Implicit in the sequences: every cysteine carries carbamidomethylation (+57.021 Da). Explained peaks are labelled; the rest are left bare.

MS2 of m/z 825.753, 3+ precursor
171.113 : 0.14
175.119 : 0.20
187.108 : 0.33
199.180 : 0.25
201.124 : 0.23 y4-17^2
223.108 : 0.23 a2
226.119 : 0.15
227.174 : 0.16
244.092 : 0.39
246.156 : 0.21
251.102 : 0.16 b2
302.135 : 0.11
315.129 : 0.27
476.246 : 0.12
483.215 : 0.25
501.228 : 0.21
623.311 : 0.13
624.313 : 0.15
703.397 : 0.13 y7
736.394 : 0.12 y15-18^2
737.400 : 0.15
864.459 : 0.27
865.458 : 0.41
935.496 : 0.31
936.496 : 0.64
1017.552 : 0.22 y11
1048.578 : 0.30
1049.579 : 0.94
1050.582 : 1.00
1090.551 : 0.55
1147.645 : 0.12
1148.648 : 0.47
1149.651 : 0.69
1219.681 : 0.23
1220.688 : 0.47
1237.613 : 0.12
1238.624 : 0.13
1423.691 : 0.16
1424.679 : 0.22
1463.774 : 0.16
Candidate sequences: {"SYADPQPLNEVMIGGTVGEVIASK": "60%", "other": "40%"}
Observed mass: 2474.237 Da
Probably co-isolated: SVDQAVLAQLFTEAR (2+), giving 175.119 = y1 | 187.108 = b2 | 246.156 = y2 | 302.135 = b3 | 476.246 = y4 | 501.228 = b5 | 623.311 = y5 | 864.459 = y7 | 935.496 = y8 | 1048.578 = y9 | 1147.645 = y10

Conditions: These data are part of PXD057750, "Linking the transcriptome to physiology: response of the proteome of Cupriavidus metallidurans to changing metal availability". The biological source of the sample is Cupriavidus metallidurans CH34. Enzymatic digestion was performed using trypsin. For these measurements the instrument was Orbitrap Exploris 480 and fragmentation was done by HCD.